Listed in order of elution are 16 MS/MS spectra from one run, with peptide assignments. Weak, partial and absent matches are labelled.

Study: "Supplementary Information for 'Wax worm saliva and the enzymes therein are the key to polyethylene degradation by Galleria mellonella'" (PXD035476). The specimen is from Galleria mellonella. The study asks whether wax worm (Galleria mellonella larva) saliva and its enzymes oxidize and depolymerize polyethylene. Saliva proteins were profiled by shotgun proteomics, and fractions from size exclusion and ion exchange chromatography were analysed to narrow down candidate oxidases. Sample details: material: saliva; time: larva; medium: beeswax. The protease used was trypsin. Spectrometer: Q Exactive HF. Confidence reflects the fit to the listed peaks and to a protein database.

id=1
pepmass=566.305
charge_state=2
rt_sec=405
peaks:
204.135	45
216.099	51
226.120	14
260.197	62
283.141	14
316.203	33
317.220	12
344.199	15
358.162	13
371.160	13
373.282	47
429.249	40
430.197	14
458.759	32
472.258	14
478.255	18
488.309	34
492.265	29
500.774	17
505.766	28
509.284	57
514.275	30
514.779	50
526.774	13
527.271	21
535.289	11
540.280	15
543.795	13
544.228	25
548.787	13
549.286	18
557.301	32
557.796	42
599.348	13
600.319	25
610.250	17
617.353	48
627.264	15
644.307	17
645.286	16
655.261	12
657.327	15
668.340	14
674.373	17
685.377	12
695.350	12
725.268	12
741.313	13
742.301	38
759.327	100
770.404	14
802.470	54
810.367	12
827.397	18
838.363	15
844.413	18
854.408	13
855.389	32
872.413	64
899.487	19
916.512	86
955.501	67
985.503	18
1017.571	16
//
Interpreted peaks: [(260.197, "y(2) +LK"), (373.282, "y(3) +L"), (488.309, "y(4) +D"), (617.353, "y(5) +E"), (802.470, "y(6) +K[Carbamidomethyl]"), (916.512, "y(7) +N"), (458.759, "y(7)++"), (509.284, "y(8)++ +T"), (216.099, "b(2) +NT"), (644.307, "b(5) +NK[Carbamidomethyl]E"), (759.327, "b(6) +D"), (872.413, "b(7) +L"), (985.503, "b(8) +L"), (599.348, "y(5)-H2O"), (899.487, "y(7)-NH3"), (500.774, "y(8)-NH3++"), (741.313, "b(6)-H2O"), (742.301, "b(6)-NH3"), (371.160, "b(6)-H2O++"), (854.408, "b(7)-H2O"), (855.389, "b(7)-NH3"), (844.413, "a(7)"), (557.301, "precursor-H2O++"), (557.796, "precursor-NH3++"), (358.162, "int. EDL"), (430.197, "int. K[Carbamidomethyl]ED")]
Best match: NTNK[Carbamidomethyl]EDLLK (confidence 0.70); else anything else (confidence 0.30)

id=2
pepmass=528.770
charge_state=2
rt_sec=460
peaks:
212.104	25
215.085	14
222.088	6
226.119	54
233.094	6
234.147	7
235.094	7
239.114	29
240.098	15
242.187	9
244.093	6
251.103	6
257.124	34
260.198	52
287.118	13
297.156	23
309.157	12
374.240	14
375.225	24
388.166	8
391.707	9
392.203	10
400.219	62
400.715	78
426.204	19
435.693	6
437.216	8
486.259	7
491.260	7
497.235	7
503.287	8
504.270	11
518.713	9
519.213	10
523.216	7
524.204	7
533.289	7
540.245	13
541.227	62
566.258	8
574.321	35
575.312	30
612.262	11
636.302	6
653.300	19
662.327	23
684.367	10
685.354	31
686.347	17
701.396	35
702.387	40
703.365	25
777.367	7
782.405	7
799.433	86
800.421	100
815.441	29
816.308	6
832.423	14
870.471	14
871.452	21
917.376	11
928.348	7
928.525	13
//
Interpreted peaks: [(260.198, "y(2) +LK"), (375.225, "y(3) +N[Deamidated]"), (504.270, "y(4) +E"), (575.312, "y(5) +A"), (703.365, "y(6) +Q"), (800.421, "y(7) +P"), (400.715, "y(7)++"), (871.452, "y(8) +A"), (257.124, "b(3) +ANA"), (242.187, "y(2)-H2O"), (486.259, "y(4)-H2O"), (685.354, "y(6)-H2O"), (686.347, "y(6)-NH3"), (782.405, "y(7)-H2O"), (391.707, "y(7)-H2O++"), (392.203, "y(7)-NH3++"), (239.114, "b(3)-H2O"), (240.098, "b(3)-NH3"), (297.156, "int. APQ"), (541.227, "int. PQAEN[Deamidated]")]
Best match: ANAPQAEN[Deamidated]LK (confidence 0.95)
PTMs: deamidation on N8 | Theoretical neutral mass: 1055.5247 Da | Backbone bonds with an ion: 7 of 9

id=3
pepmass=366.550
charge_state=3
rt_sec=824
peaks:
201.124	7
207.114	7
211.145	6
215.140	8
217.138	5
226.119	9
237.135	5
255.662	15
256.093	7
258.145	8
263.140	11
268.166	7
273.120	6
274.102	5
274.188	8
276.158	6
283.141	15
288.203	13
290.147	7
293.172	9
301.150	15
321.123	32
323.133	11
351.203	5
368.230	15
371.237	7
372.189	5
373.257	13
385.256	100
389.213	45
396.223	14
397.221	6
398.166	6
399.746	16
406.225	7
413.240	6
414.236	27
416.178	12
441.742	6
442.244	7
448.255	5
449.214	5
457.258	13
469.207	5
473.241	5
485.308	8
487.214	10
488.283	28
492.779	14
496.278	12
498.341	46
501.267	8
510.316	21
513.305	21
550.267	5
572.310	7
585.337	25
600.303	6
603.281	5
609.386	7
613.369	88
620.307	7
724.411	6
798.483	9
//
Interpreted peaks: no ion series assigned
Best match: not identified

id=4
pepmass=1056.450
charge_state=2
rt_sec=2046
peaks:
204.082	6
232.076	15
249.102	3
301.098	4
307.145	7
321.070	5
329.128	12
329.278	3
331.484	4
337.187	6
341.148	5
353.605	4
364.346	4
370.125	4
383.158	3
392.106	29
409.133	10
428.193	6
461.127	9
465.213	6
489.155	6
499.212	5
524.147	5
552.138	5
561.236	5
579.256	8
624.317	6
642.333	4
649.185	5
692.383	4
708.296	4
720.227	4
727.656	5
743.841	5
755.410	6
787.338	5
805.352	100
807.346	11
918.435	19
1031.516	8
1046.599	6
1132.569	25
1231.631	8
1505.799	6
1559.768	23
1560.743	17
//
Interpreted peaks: [(307.145, "y(2) +C[Carbamidomethyl]K"), (465.213, "y(4) +SA"), (579.256, "y(5) +N"), (708.296, "y(6) +E"), (805.352, "y(7) +P"), (918.435, "y(8) +L"), (1031.516, "y(9) +L"), (1132.569, "y(10) +T"), (1231.631, "y(11) +V"), (1559.768, "y(14) +PAC[Carbamidomethyl]"), (232.076, "b(2) +C[Carbamidomethyl]A"), (392.106, "b(3) +C[Carbamidomethyl]"), (552.138, "b(4) +C[Carbamidomethyl]"), (649.185, "b(5) +P"), (720.227, "b(6) +A"), (787.338, "y(7)-H2O"), (204.082, "a(2)"), (321.070, "int. C[Carbamidomethyl]C[Carbamidomethyl]"), (329.128, "int. C[Carbamidomethyl]PA"), (341.148, "int. PEN"), (499.212, "int. PENSA"), (642.333, "int. PAC[Carbamidomethyl]VTL")]
Best match: C[Carbamidomethyl]AC[Carbamidomethyl]C[Carbamidomethyl]PAC[Carbamidomethyl]VTLLPENSAC[Carbamidomethyl]K selected as M+1 (confidence 0.99)
PTMs: carbamidomethylation on C1, carbamidomethylation on C3, carbamidomethylation on C4, carbamidomethylation on C7 and carbamidomethylation on C17 | Theoretical neutral mass: 2109.8774 Da | Backbone bonds with an ion: 14 of 17 | Protein match: Cationic protein 8 (LOC113517546, D9MNH4)

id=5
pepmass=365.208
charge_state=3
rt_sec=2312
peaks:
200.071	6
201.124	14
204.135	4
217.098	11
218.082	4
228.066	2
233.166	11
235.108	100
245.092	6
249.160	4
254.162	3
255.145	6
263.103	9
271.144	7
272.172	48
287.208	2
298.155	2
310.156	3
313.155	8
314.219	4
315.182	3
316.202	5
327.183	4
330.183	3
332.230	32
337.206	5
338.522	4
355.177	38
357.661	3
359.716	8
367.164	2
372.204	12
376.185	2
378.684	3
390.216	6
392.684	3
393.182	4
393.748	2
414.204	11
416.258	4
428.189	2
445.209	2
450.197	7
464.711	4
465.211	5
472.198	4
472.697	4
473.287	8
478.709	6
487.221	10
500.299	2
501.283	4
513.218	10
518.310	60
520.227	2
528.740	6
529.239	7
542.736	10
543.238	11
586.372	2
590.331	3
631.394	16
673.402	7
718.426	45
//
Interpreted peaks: [(204.135, "y(1) +K[Carbamidomethyl]"), (332.230, "y(2) +K"), (518.310, "y(3) +W"), (631.394, "y(4) +I"), (316.202, "y(4)++"), (718.426, "y(5) +S"), (359.716, "y(5)++"), (416.258, "y(6)++ +I"), (263.103, "b(2) +DF"), (376.185, "b(3) +I"), (314.219, "y(2)-H2O"), (500.299, "y(3)-H2O"), (501.283, "y(3)-NH3"), (245.092, "b(2)-H2O"), (445.209, "b(4)-H2O"), (235.108, "a(2)"), (201.124, "int. IS"), (315.182, "int. WK")]
Best match: DFISIWKK[Carbamidomethyl] (confidence 0.40); else DFISIWK[Carbamidomethyl]K (confidence 0.35); else anything else (confidence 0.25)

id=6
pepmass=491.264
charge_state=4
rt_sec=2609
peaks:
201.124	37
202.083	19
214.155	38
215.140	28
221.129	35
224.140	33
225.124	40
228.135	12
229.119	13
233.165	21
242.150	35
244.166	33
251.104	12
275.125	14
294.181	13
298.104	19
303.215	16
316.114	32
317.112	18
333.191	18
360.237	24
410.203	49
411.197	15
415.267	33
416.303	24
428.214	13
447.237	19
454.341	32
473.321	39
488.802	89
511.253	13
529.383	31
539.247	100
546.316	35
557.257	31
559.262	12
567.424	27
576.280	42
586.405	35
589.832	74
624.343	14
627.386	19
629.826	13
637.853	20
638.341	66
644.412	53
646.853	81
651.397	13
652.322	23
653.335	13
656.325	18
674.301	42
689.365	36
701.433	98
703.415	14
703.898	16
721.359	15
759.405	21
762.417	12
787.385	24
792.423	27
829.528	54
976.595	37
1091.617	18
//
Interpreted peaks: [(360.237, "y(2) +K[Carbamidomethyl]R"), (473.321, "y(3) +L"), (586.405, "y(4) +I"), (701.433, "y(5) +D"), (829.528, "y(6) +K"), (415.267, "y(6)++"), (976.595, "y(7) +F"), (488.802, "y(7)++"), (1091.617, "y(8) +D"), (546.316, "y(8)++"), (589.832, "y(9)++ +S"), (646.853, "y(10)++ +N"), (242.150, "b(2) +QL"), (428.214, "b(4) +GE"), (557.257, "b(5) +E"), (637.853, "y(10)-H2O++"), (638.341, "y(10)-NH3++"), (759.405, "y(12)-NH3++"), (224.140, "b(2)-H2O"), (225.124, "b(2)-NH3"), (410.203, "b(4)-H2O"), (539.247, "b(5)-H2O"), (214.155, "a(2)"), (201.124, "int. DI-CO"), (202.083, "int. NS"), (228.135, "int. IN"), (229.119, "int. DI"), (298.104, "int. GEE-H2O"), (316.114, "int. GEE"), (317.112, "int. NSD")]
Best match: QLGEEINSDFKDILK[Carbamidomethyl]R (confidence 0.50); else QLGEEINSDFK[Carbamidomethyl]DILKR (confidence 0.20); else anything else (confidence 0.30)

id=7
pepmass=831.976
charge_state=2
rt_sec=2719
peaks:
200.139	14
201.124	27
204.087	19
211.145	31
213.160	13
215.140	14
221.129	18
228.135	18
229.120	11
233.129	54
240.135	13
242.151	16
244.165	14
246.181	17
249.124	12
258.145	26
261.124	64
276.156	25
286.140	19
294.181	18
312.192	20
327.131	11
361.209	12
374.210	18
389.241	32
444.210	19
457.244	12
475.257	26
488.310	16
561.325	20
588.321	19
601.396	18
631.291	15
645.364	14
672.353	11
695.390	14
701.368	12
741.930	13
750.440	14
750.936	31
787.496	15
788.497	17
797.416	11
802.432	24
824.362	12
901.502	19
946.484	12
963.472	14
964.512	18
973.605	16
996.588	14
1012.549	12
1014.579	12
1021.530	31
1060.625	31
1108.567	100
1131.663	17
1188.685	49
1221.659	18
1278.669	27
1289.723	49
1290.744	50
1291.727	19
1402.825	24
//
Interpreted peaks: [(276.156, "y(2) +EK"), (389.241, "y(3) +L"), (488.310, "y(4) +V"), (601.396, "y(5) +L"), (787.496, "y(6) +K[Carboxymethyl]"), (973.605, "y(8) +SV"), (1060.625, "y(9) +S"), (1131.663, "y(10) +A"), (1188.685, "y(11) +G"), (1289.723, "y(12) +T"), (645.364, "y(12)++"), (1402.825, "y(13) +L"), (750.440, "y(14)++ +P"), (261.124, "b(2) +YP"), (374.210, "b(3) +L"), (475.257, "b(4) +T"), (588.321, "b(11)++"), (258.145, "y(2)-H2O"), (741.930, "y(14)-NH3++"), (457.244, "b(4)-H2O"), (233.129, "a(2)"), (294.181, "int. PLT-H2O"), (312.192, "int. PLT")]
Best match: YPLTGASSVK[Carboxymethyl]LVLEK (confidence 0.75); else anything else (confidence 0.25)

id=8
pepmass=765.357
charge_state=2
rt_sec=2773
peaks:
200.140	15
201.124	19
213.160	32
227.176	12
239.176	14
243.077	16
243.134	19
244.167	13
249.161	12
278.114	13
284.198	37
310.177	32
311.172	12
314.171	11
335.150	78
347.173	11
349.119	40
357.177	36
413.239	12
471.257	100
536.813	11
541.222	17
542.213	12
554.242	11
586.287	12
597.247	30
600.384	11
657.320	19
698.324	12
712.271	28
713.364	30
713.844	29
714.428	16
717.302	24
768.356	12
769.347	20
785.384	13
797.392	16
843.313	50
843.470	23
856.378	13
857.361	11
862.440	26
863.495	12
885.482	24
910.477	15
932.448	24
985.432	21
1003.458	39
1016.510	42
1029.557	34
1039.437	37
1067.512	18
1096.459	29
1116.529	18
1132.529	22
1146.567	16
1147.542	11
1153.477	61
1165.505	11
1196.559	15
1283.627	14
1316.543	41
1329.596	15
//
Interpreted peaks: [(335.150, "y(2) +C[Carbamidomethyl]R"), (597.247, "y(4) +FD"), (712.271, "y(5) +D"), (843.313, "y(6) +M"), (1039.437, "y(8) +PV"), (1096.459, "y(9) +G"), (1153.477, "y(10) +G"), (1316.543, "y(11) +Y"), (213.160, "b(2) +VL"), (932.448, "b(9)"), (278.114, "int. YGG"), (311.172, "int. GGPV")]
Best match: VLYGGPVMDFDC[Carbamidomethyl]R selected as M+1 (confidence 0.99)
PTMs: carbamidomethylation on C12 | Theoretical neutral mass: 1527.6850 Da | Backbone bonds with an ion: 8 of 12 | Protein match: Beta-1,3-glucan-binding protein-like (LOC113520075, A0ABM3N5X0)

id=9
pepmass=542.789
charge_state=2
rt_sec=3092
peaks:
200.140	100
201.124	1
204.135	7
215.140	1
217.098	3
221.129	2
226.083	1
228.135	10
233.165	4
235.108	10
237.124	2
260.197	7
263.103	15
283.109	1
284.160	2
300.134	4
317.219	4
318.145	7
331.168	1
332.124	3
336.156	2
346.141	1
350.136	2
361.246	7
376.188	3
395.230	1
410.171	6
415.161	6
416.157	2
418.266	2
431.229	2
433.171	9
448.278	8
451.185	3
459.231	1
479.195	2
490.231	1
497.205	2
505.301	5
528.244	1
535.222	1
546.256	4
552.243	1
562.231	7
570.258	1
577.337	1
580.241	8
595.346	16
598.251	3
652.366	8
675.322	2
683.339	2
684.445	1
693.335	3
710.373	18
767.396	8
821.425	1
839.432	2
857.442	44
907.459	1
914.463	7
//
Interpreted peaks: [(260.197, "y(2) +IK"), (361.246, "y(3) +T"), (448.278, "y(4) +S"), (595.346, "y(5) +F"), (710.373, "y(6) +D"), (857.442, "y(7) +F"), (228.135, "b(2) +[Carbamidomethyl]-GL"), (490.231, "b(4) +FD"), (577.337, "y(5)-H2O"), (839.432, "y(7)-H2O"), (200.140, "a(2)"), (215.140, "int. TI"), (217.098, "int. FS-H2O"), (235.108, "int. FS"), (263.103, "int. FD"), (318.145, "int. FST-H2O"), (332.124, "int. DFS-H2O"), (336.156, "int. FST"), (350.136, "int. DFS"), (376.188, "int. LFD"), (410.171, "int. FDF"), (451.185, "int. DFST"), (497.205, "int. FDFS")]
Best match: [Carbamidomethyl]-GLFDFSTIK (confidence 0.40); else anything else (confidence 0.60)

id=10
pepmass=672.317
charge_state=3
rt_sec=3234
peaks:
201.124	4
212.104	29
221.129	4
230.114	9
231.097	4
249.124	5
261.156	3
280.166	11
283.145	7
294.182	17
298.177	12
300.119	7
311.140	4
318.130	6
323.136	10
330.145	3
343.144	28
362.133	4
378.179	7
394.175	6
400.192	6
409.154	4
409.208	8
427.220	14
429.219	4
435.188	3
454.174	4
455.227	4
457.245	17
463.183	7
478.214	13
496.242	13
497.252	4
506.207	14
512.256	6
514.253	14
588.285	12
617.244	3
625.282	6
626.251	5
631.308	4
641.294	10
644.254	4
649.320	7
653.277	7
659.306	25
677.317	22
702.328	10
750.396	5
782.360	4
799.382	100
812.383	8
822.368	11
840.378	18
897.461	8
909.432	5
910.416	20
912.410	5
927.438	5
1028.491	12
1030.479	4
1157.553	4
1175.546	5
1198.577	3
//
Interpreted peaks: [(294.182, "y(2) +FK"), (457.245, "y(3) +Y"), (588.285, "y(4) +M"), (702.328, "y(5) +N"), (799.382, "y(6) +P"), (400.192, "y(6)++"), (927.438, "y(7) +Q"), (1028.491, "y(8) +T"), (1175.546, "y(9) +F"), (298.177, "b(3) +PVT"), (427.220, "b(4) +E"), (514.253, "b(5) +S"), (677.317, "b(6) +Y"), (840.378, "b(7) +Y"), (782.360, "y(6)-NH3"), (910.416, "y(7)-NH3"), (1157.553, "y(9)-H2O"), (280.166, "b(3)-H2O"), (409.208, "b(4)-H2O"), (496.242, "b(5)-H2O"), (659.306, "b(6)-H2O"), (822.368, "b(7)-H2O"), (649.320, "a(6)"), (812.383, "a(7)"), (201.124, "int. VT"), (212.104, "int. PN"), (221.129, "int. FT-CO"), (230.114, "int. TQ"), (231.097, "int. TE"), (249.124, "int. FT"), (283.145, "int. YF-CO"), (300.119, "int. TES-H2O"), (311.140, "int. YF"), (318.130, "int. TES"), (343.144, "int. PNM"), (409.154, "int. NMY"), (506.207, "int. PNMY"), (653.277, "int. PNMYF")]
Best match: PVTESYYFTQPNMYFK (confidence 0.99)
PTMs: none | Theoretical neutral mass: 2013.9183 Da | Backbone bonds with an ion: 12 of 15 | Protein match: Arylphorin-like (LOC113516215, A0ABM3N0F0)

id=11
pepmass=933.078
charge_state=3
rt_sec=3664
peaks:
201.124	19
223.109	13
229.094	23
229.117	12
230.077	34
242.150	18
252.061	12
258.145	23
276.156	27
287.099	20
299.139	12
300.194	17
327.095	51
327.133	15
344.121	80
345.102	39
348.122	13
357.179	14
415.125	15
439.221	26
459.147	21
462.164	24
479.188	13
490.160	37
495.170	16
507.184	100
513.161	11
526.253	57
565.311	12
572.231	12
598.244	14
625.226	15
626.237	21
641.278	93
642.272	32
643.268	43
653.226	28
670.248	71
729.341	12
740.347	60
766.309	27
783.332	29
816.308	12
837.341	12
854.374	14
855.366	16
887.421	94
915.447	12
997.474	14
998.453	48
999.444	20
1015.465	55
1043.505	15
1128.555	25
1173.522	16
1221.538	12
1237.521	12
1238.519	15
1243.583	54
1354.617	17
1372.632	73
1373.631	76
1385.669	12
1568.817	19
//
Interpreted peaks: [(276.156, "y(2) +EK"), (439.221, "y(3) +Y"), (526.253, "y(4) +S"), (641.278, "y(5) +D"), (740.347, "y(6) +V"), (887.421, "y(7) +F"), (1015.465, "y(8) +Q"), (1128.555, "y(9) +I"), (1243.583, "y(10) +D"), (1372.632, "y(11) +E"), (344.121, "b(3) +NGD[Carbamidomethyl]"), (507.184, "b(4) +Y"), (670.248, "b(5) +Y"), (783.332, "b(6) +L"), (854.374, "b(7) +A"), (258.145, "y(2)-H2O"), (997.474, "y(8)-H2O"), (998.453, "y(8)-NH3"), (1354.617, "y(11)-H2O"), (999.444, "y(17)-NH3++"), (327.095, "b(3)-NH3"), (490.160, "b(4)-NH3"), (653.226, "b(5)-NH3"), (766.309, "b(6)-NH3"), (837.341, "b(7)-NH3"), (479.188, "a(4)"), (201.124, "int. DI-CO"), (229.117, "int. DI"), (230.077, "int. GD[Carbamidomethyl]"), (242.150, "int. IQ"), (299.139, "int. YY-CO"), (327.133, "int. YY"), (345.102, "int. NDD"), (357.179, "int. NIE"), (459.147, "int. NDDN"), (495.170, "int. DSYE"), (1373.631, "y(11) isotope")]
Best match: NGD[Carbamidomethyl]YYLANDDNIEDIQFVDSYEK (confidence 0.30); else [Carbamidomethyl]-NGDYYLANDDNIEDIQFVDSYEK (confidence 0.25); else anything else (confidence 0.45)

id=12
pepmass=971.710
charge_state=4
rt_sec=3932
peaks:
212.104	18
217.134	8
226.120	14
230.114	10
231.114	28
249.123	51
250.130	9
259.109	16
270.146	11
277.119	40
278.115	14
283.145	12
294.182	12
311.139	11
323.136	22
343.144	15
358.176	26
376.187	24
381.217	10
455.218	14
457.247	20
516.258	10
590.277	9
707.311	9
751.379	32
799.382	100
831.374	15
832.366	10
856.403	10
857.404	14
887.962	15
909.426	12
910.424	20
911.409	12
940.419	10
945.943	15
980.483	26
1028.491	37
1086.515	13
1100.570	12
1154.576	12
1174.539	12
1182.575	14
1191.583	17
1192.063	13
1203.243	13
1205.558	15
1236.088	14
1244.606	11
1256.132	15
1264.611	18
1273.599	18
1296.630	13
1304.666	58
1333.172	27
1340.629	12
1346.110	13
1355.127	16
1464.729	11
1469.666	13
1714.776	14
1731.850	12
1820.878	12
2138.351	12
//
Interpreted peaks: [(294.182, "y(2) +FK"), (457.247, "y(3) +Y"), (799.382, "y(6) +PNM"), (1028.491, "y(8) +TQ"), (1203.243, "y(29)+++"), (277.119, "b(2) +EF"), (376.187, "b(3) +V"), (590.277, "b(5) +VD"), (1191.583, "b(10)"), (857.404, "b(14)++"), (1192.063, "b(20)++"), (1273.599, "b(21)++ +Y"), (1355.127, "b(22)++ +Y"), (910.424, "y(7)-NH3"), (259.109, "b(2)-H2O"), (358.176, "b(3)-H2O"), (1174.539, "b(10)-NH3"), (1264.611, "b(21)-H2O++"), (1346.110, "b(22)-H2O++"), (249.123, "a(2)"), (212.104, "int. PN"), (226.120, "int. QP"), (230.114, "int. TQ"), (283.145, "int. YF-CO"), (311.139, "int. YF"), (343.144, "int. PNM"), (516.258, "int. PFDR")]
Best match: EFVVDNK[Carboxymethyl]PFGYPFDRPVTESYYFTQPNMYFK (confidence 0.30); else anything else (confidence 0.70)

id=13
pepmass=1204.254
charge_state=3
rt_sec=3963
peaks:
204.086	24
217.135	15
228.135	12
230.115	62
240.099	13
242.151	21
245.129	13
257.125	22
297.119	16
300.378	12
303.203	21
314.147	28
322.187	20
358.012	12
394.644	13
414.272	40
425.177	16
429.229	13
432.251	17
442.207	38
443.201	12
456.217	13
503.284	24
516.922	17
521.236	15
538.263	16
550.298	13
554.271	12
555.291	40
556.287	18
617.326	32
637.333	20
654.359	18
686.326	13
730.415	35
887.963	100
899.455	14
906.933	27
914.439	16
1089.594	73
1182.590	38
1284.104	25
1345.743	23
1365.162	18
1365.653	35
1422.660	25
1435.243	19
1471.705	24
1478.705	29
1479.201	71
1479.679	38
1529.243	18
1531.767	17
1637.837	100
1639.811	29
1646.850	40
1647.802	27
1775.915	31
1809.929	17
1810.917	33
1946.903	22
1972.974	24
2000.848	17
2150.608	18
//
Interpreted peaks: [(303.203, "y(3) +GVK"), (432.251, "y(4) +E"), (503.284, "y(5) +A"), (617.326, "y(6) +N"), (730.415, "y(7) +I"), (1089.594, "y(10) +PYV"), (1345.743, "y(12) +KQ"), (1646.850, "y(15) +GED"), (1809.929, "y(16) +Y"), (1972.974, "y(17) +Y"), (1182.590, "y(20)++ +N[Deamidated]IY"), (1365.162, "y(23)++ +YSD"), (1422.660, "y(24)++ +D"), (1479.201, "y(25)++ +L"), (314.147, "b(3) +NAQ"), (442.207, "b(4) +Q"), (555.291, "b(5) +L"), (654.359, "b(6) +V"), (297.119, "b(3)-NH3"), (425.177, "b(4)-NH3"), (538.263, "b(5)-NH3"), (637.333, "b(6)-NH3"), (1946.903, "b(16)-H2O"), (1365.653, "y(23)++ isotope"), (1810.917, "y(16) isotope")]
Best match: NAQQLVLDYSDN[Deamidated]IYYYGEDKQPYVINAEGVK (confidence 0.90)
PTMs: deamidation on N12 | Theoretical neutral mass: 3609.7151 Da | Backbone bonds with an ion: 17 of 30

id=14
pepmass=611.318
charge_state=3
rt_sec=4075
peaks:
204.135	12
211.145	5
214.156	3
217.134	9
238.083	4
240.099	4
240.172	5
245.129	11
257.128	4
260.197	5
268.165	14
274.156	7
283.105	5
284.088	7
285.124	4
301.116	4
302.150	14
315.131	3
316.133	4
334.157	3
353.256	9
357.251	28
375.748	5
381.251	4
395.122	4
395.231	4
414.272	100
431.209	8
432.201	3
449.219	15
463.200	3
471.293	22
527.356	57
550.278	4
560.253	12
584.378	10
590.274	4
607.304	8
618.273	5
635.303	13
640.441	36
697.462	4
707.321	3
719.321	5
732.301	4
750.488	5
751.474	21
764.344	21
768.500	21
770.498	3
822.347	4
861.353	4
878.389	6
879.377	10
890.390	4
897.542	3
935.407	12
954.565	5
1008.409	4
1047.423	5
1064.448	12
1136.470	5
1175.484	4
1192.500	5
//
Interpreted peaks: [(260.197, "y(2) +LK"), (357.251, "y(3) +P"), (414.272, "y(4) +G"), (527.356, "y(5) +I"), (640.441, "y(6) +L"), (768.500, "y(7) +Q"), (897.542, "y(8) +E"), (954.565, "y(9) +G"), (302.150, "b(2) +[Carbamidomethyl]-FP"), (449.219, "b(3) +F"), (635.303, "b(4) +W"), (764.344, "b(5) +E"), (878.389, "b(6) +N"), (935.407, "b(7) +G"), (1064.448, "b(8) +E"), (1192.500, "b(9) +Q"), (751.474, "y(7)-NH3"), (431.209, "b(3)-H2O"), (861.353, "b(6)-NH3"), (1047.423, "b(8)-NH3"), (1175.484, "b(9)-NH3"), (274.156, "a(2)"), (607.304, "a(4)"), (211.145, "int. PL"), (217.134, "int. PF-CO"), (245.129, "int. PF"), (268.165, "int. IGP"), (283.105, "int. ENG-H2O"), (301.116, "int. ENG"), (315.131, "int. GEQ"), (334.157, "int. FW"), (381.251, "int. LIGP"), (463.200, "int. FWE"), (560.253, "int. PFWE")]
Best match: [Carbamidomethyl]-FPFWENGEQLIGPLK (confidence 0.55); else anything else (confidence 0.45)

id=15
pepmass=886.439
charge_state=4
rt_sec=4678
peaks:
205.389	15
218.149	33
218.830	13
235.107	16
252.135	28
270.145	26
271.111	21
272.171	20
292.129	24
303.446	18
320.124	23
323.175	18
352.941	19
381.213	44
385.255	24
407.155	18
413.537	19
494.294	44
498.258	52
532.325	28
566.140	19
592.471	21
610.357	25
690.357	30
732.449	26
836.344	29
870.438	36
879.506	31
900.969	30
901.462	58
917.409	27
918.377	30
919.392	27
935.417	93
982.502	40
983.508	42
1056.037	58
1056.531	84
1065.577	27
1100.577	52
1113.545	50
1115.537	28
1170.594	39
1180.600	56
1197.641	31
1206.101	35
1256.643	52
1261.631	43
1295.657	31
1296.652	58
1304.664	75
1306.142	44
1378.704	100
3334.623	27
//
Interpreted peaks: [(218.149, "y(2) +AK"), (381.213, "y(3) +Y"), (494.294, "y(4) +L"), (1100.577, "y(9)"), (900.969, "y(15)++"), (982.502, "y(16)++ +Y"), (1056.037, "y(17)++ +F"), (1113.545, "y(18)++ +D"), (1304.664, "y(22)++"), (836.344, "b(7)"), (935.417, "b(8) +V"), (1306.142, "b(23)++"), (1295.657, "y(22)-H2O++"), (917.409, "b(8)-H2O"), (918.377, "b(8)-NH3"), (252.135, "int. PTA-H2O"), (270.145, "int. PTA"), (407.155, "int. YEN"), (498.258, "int. PTALD"), (1056.531, "y(17)++ isotope")]
Best match: NSYENLN[Deamidated]VPTALDFYQTSLRDPAFYQLYAK (confidence 0.35); else NSYEN[Deamidated]LNVPTALDFYQTSLRDPAFYQLYAK (confidence 0.30); else N[Deamidated]SYENLNVPTALDFYQTSLRDPAFYQLYAK (confidence 0.20); else anything else (confidence 0.15)
Protein match: Arylphorin-like (LOC113516215, A0ABM3N0F0)

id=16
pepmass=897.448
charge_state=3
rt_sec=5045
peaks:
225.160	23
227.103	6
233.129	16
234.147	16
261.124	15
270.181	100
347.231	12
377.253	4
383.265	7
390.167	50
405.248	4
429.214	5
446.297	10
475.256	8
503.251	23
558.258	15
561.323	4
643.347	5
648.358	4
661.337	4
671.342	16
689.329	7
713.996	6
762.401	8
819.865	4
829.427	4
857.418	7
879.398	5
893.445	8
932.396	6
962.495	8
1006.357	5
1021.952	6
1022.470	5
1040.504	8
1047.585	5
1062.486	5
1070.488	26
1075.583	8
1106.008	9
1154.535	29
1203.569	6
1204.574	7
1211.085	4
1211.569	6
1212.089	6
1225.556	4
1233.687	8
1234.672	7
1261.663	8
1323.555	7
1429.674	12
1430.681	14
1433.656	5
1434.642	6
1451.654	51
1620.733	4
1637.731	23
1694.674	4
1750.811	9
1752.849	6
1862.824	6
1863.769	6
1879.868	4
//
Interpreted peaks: [(234.147, "y(2) +SK"), (347.231, "y(3) +L"), (446.297, "y(4) +V"), (561.323, "y(5) +D"), (648.358, "y(6) +S"), (762.401, "y(7) +N"), (893.445, "y(8) +M"), (1040.504, "y(9) +F"), (1203.569, "y(10) +Y"), (1451.654, "y(12) +PE[Cation:Na]"), (1637.731, "y(13) +W"), (1750.811, "y(14) +I"), (1879.868, "y(15) +E"), (1021.952, "y(16)++ +Y"), (1070.488, "y(17)++ +P"), (1106.008, "y(18)++ +A"), (1154.535, "y(19)++ +P"), (1211.085, "y(20)++ +L"), (270.181, "b(3) +GIV"), (383.265, "b(4) +L"), (1433.656, "y(12)-H2O"), (1434.642, "y(12)-NH3"), (1862.824, "y(15)-NH3"), (233.129, "int. PY-CO"), (261.124, "int. PY"), (390.167, "int. PYE"), (429.214, "int. EIW"), (503.251, "int. PYEI"), (558.258, "int. PAPYE"), (671.342, "int. PAPYEI"), (689.329, "int. PYEIW"), (1204.574, "y(10) isotope")]
Best match: GIVLPAPYEIWPEYFMNSDVLSK with a sodium ion in place of a proton (+21.982 Da); the site is not settled (confidence 0.90)
Protein match: Arylphorin (LOC113516268, Q24995)